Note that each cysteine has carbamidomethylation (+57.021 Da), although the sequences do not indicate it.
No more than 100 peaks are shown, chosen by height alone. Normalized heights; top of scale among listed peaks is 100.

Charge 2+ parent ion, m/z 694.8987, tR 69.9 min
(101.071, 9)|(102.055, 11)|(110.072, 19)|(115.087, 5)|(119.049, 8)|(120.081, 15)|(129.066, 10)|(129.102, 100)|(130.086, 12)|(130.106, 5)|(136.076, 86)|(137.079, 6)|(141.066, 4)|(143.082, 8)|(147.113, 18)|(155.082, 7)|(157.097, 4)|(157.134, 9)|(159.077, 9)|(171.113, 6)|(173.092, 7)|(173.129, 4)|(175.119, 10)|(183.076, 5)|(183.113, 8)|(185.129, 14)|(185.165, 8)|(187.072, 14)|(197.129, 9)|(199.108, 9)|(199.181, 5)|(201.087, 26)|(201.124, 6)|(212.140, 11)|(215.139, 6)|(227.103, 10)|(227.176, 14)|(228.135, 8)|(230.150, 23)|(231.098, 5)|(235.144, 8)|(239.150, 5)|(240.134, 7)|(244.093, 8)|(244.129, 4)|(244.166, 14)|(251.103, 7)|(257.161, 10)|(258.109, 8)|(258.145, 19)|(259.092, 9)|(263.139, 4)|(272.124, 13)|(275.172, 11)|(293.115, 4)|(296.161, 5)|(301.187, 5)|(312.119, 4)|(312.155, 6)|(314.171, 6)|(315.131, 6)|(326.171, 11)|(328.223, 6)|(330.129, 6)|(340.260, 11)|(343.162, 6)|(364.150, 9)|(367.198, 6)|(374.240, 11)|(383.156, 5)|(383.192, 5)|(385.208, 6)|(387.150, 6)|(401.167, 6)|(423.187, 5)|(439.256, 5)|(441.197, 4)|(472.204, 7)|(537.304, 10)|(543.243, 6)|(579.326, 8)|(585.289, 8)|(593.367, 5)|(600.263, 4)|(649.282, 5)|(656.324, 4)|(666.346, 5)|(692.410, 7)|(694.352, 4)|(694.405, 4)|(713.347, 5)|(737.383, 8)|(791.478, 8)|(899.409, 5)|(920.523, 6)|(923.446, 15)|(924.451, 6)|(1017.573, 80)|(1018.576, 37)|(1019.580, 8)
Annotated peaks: 175.119 = y1; 579.326 = y5; 692.410 = y6; 791.478 = y7; 920.523 = y8; 1017.573 = y9; 143.082 = b2; 244.129 = b3; 115.087 = a2; 102.055 = immonium E; 120.081 = immonium F; 1018.576 = y9 iso1; 1019.580 = y9 iso2
Best candidate: AATKPEVIFISGR
Match confidence: probable
Alternatives: none found
Modified residues: none
Intensity explained: 19%
Cleavages seen: 8 of 12
Specificity: one end was not made by the enzyme

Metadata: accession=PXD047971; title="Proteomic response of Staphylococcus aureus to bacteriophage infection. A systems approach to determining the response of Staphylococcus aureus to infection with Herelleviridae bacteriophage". Species: Staphylococcus aureus. The study asks how a phage-resistant clinical Staphylococcus aureus strain of sequence type 239 responds to infection with a Herelleviridae phage. Exponential cultures were either infected with phage vB_SauM-515A1 at MOI 10 or left uninfected for 30 min, in three biological replicates, and analysed by proteomics alongside transcriptomics. Sample details: strain: SA191REV (sequence type 239); material: cells; medium: LB. Protein cleavage by trypsin. Which instrument? Q Exactive HF.